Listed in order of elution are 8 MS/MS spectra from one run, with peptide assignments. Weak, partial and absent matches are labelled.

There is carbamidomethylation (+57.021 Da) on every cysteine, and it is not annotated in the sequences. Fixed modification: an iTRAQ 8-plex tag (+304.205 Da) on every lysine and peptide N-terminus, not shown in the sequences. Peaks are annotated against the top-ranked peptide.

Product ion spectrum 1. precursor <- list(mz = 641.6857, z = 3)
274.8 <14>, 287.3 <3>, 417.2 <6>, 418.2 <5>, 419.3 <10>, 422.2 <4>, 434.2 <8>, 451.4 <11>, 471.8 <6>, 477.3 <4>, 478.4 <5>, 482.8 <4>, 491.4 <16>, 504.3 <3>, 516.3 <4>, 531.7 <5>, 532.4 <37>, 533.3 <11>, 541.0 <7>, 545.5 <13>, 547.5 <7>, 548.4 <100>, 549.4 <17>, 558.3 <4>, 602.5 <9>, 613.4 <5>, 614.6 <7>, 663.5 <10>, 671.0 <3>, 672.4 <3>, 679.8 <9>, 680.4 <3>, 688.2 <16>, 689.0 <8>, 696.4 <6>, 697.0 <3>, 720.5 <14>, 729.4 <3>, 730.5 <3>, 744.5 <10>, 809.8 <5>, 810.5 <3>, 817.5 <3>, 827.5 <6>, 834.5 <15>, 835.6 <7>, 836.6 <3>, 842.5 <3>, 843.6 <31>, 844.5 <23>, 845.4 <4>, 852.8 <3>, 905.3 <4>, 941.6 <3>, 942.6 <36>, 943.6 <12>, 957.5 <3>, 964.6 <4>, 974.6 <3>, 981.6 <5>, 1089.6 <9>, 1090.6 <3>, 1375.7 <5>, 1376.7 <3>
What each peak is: [(451.4, "y1"), (548.4, "y2"), (274.8, "y2 2+"), (663.5, "y3"), (720.5, "y4"), (834.5, "y5"), (981.6, "y6"), (491.4, "y6 2+"), (541.0, "y7 2+"), (696.4, "y10 2+"), (419.3, "b1"), (532.4, "b2"), (744.5, "b4"), (843.6, "b5"), (942.6, "b6"), (1089.6, "b7"), (545.5, "b7 2+"), (602.5, "b8 2+"), (1375.7, "b10"), (817.5, "y5-NH3"), (964.6, "y6-NH3"), (688.2, "b10 2+ or y10-NH3 2+"), (533.3, "b2 iso1"), (549.4, "y2 iso1"), (835.6, "y5 iso1"), (943.6, "b6 iso1"), (1090.6, "b7 iso1"), (1376.7, "b10 iso1")]
Top candidate: NLPDVVM[+15.9949]NGDPK
Est. probability: 0.99
Theoretical neutral mass: 1922.0393 Da
Precursor mass error: -2.1 ppm
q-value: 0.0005

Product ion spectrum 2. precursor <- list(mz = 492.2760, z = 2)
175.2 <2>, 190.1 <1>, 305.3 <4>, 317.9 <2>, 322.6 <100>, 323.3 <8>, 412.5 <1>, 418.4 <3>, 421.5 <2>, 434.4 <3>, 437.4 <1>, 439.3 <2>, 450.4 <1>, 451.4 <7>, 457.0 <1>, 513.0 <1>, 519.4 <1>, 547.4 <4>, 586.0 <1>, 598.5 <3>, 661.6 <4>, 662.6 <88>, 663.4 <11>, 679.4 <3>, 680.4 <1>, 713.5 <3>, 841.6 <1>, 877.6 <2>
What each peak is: no ion series assigned
Top candidate: not identified

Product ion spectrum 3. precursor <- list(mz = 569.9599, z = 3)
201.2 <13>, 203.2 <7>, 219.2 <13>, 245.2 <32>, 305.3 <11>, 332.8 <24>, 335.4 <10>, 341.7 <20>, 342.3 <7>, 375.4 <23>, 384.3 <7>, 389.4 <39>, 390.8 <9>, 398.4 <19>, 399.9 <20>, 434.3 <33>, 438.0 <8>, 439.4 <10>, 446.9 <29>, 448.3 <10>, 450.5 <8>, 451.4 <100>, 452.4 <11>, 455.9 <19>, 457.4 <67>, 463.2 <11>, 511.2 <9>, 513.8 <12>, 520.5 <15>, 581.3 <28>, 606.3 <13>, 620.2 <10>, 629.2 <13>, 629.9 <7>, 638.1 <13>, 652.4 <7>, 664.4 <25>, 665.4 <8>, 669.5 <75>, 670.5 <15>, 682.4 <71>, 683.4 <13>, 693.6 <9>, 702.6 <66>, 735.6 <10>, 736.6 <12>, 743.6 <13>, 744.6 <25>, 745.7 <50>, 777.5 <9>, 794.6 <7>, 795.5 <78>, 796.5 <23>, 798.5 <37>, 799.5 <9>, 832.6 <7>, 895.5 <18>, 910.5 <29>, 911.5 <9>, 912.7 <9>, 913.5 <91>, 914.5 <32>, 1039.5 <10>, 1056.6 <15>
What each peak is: no ion series assigned
Top candidate: no peptide assigned

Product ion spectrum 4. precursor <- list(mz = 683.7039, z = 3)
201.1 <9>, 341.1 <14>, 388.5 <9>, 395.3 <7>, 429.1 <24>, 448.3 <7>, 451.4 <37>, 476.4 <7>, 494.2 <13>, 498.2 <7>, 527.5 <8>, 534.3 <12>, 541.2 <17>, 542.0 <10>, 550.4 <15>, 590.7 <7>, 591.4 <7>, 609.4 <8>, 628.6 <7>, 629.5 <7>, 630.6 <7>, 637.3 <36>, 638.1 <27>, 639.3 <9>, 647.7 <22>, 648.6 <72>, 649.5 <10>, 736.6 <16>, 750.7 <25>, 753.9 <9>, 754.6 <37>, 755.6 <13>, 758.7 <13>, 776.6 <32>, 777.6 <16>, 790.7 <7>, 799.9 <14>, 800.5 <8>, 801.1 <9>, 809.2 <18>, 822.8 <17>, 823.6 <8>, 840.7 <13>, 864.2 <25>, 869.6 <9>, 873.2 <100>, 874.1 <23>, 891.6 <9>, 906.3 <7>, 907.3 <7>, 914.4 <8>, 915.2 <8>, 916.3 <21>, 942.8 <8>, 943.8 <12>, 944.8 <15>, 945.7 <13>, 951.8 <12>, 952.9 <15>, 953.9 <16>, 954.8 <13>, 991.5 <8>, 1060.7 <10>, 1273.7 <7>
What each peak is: [(451.4, "y1"), (550.4, "y2"), (648.6, "y10 2+"), (534.3, "b8 2+"), (750.7, "b12 2+"), (799.9, "b13 2+")]
Top candidate: MM[+15.9949]LGAEGGEGFVVK
Est. probability: 0.80
Other candidates: M[+15.9949]MLGAEGGEGFVVK (prob. 0.10)

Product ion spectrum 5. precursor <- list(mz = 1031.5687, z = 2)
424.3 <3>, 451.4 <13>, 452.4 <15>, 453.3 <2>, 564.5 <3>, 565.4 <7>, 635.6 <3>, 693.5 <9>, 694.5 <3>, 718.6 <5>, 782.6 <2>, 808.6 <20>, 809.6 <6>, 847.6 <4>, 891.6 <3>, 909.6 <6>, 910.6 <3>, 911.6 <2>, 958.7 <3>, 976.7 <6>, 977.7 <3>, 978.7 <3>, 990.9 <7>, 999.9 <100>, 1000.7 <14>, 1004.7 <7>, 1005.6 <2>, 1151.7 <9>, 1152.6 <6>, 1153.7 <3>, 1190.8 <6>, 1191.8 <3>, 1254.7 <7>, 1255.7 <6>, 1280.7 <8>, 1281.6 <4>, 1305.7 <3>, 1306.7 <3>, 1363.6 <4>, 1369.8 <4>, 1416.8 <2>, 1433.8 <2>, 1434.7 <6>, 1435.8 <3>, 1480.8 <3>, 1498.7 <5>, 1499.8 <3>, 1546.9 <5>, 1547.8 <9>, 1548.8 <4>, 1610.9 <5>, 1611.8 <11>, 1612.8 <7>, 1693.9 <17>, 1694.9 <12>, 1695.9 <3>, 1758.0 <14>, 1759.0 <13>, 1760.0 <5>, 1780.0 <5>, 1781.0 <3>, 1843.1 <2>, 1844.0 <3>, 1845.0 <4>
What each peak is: [(451.4, "y1"), (564.5, "y2"), (635.6, "y3"), (782.6, "y4"), (911.6, "y5"), (1254.7, "y8"), (1369.8, "y9"), (1610.9, "y11"), (452.4, "b1"), (565.4, "b2"), (693.5, "b3"), (808.6, "b4"), (909.6, "b5"), (1151.7, "b7"), (1280.7, "b8"), (1498.7, "b10"), (1611.8, "b11"), (891.6, "b5-H2O"), (1004.7, "b6-H2O"), (424.3, "a1"), (453.3, "b1 iso1"), (694.5, "b3 iso1"), (809.6, "b4 iso1"), (910.6, "b5 iso1"), (1152.6, "b7 iso1"), (1255.7, "y8 iso1"), (1281.6, "b8 iso1"), (1499.8, "b10 iso1"), (1612.8, "b11 iso1")]
Top candidate: FLQDTIEEM[+15.9949]ALK
Est. probability: 0.99
Theoretical neutral mass: 2061.1278 Da
Precursor mass error: -2.4 ppm
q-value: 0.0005

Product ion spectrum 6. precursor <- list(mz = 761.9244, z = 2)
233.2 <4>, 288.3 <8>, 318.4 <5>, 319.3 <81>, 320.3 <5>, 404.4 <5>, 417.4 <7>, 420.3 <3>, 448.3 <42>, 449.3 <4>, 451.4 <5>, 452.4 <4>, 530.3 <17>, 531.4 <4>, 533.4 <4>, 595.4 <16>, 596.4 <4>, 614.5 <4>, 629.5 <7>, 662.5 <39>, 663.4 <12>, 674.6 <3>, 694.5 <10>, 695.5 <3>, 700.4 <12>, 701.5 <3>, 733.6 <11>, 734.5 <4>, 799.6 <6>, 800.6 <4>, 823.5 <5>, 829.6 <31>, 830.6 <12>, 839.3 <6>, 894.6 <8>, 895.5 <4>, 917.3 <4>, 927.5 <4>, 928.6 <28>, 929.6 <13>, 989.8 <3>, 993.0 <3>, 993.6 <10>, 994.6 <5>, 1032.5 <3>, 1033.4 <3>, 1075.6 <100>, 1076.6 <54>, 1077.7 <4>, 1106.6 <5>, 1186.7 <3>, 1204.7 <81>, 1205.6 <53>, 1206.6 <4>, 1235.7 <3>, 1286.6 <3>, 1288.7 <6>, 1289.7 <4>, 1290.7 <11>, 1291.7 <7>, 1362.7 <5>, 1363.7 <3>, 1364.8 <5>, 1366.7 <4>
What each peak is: no ion series assigned
Top candidate: unassigned

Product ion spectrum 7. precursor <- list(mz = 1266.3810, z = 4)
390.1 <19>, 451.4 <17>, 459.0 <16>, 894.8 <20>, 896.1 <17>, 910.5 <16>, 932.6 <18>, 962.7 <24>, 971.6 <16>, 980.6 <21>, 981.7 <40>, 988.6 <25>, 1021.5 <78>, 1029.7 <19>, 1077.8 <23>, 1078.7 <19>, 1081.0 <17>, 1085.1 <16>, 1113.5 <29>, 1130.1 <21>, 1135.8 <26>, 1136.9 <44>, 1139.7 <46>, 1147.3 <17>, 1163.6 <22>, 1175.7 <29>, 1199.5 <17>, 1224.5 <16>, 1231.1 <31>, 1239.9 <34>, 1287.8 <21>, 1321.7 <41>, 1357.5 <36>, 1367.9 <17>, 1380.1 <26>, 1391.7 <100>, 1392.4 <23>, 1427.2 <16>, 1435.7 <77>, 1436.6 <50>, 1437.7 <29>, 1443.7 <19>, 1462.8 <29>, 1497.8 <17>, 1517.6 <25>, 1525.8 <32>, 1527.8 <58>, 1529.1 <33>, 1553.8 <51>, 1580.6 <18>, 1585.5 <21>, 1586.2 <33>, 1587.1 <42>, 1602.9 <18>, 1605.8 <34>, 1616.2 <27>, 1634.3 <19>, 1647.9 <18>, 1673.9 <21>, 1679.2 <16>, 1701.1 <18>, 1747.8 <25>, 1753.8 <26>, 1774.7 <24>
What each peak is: no ion series assigned
Top candidate: no peptide assigned

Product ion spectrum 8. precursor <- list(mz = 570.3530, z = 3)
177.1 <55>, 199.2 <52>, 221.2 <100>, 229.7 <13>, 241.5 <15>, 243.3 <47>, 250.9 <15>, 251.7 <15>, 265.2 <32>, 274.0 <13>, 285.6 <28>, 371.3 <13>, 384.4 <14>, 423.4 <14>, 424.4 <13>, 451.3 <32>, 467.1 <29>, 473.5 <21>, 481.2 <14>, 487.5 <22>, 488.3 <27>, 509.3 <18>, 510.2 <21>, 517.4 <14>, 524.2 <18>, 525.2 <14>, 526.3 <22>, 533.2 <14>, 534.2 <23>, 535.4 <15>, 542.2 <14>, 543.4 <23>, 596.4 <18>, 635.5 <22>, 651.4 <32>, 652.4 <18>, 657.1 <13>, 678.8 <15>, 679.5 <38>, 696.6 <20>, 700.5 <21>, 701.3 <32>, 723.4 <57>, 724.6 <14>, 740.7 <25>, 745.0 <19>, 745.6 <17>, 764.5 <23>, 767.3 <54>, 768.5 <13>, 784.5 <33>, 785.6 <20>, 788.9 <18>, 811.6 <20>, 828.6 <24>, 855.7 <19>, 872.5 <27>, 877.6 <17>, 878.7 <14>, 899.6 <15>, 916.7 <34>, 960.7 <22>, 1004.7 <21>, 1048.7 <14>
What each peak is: no ion series assigned
Top candidate: no peptide assigned

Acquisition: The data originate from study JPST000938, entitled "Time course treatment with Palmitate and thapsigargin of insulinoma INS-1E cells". The sample was obtained from Rattus rattus. The sample: material: INS-1E insulinoma cells; strain: INS-1E. Proteins were subjected to digestion with trypsin. The spectra come from LTQ Orbitrap Velos, and fragmentation was by CID. Expect fragment mass errors of up to 0.5 m/z.